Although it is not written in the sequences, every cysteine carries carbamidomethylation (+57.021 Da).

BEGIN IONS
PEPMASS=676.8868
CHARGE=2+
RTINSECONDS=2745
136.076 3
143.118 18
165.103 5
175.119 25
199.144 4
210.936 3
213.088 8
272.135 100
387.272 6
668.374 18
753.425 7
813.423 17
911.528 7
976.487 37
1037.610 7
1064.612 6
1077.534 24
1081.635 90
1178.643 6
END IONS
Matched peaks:
  175.119 y1
  272.135 b2
  668.374 precursor-NH3++
  753.425 b7
  911.528 y8
  1064.612 b10
  1081.635 y10
  1178.643 b11
What it could be: {"RN[Deamidated]AVPITPTLNR": "80%"}
Neutral mass: 1351.759 Da

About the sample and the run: The biological material was derived from Mus musculus. The study examines homozygous knock-in mice carrying the myofibrillar myopathy-associated filamin C p.W2711X truncation to uncover mechanisms of sarcomeric lesion formation. Type I and type II fibers were laser-microdissected from soleus muscle of homozygous and wild-type mice and compared by label-free spectral-counting proteomics. Experimental condition: material: soleus muscle fiber sarcoplasm, laser-microdissected; extract: tryptic digest. The protein sample was treated with trypsin for digestion. Mass spectrometer: Q Exactive.